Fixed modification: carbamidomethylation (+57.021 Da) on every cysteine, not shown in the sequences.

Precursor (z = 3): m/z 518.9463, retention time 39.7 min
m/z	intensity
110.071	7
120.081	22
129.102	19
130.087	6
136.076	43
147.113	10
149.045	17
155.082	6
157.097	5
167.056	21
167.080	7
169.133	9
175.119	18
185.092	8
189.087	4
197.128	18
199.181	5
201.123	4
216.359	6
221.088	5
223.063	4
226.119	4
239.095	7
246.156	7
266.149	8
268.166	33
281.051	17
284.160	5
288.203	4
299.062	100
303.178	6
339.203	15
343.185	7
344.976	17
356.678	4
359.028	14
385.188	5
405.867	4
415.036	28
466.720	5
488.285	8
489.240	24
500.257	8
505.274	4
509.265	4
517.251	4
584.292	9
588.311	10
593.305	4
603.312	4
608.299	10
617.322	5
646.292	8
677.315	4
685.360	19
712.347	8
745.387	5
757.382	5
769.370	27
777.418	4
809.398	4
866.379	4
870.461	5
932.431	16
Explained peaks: 175.119 y1, 189.087 a2, 303.178 y3, 343.185 y7++, 489.240 y5, 588.311 y6, 685.360 y7, 757.382 b7, 870.461 b8
Candidate: TDQGIKNLPVGEAGR
Estimated probability: 0.90
Modifications: none | Molecular formula: C65H111N21O23 | Theoretical neutral mass: 1553.8162 Da | Mass error: +0.6 ppm | Matched intensity: 13% | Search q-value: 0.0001 | Protein's organism: Mus musculus | Precursor neutral mass: 1553.817 Da | Residues the ladder does not order: T1-N7, G11-E12, A13-G14

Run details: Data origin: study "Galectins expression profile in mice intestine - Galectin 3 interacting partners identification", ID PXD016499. The sample was obtained from Mus musculus. Experimental condition: strain: C57BL/6; material: jejunum enterocytes. Proteolytic enzyme: trypsin. The fragments were produced by HCD.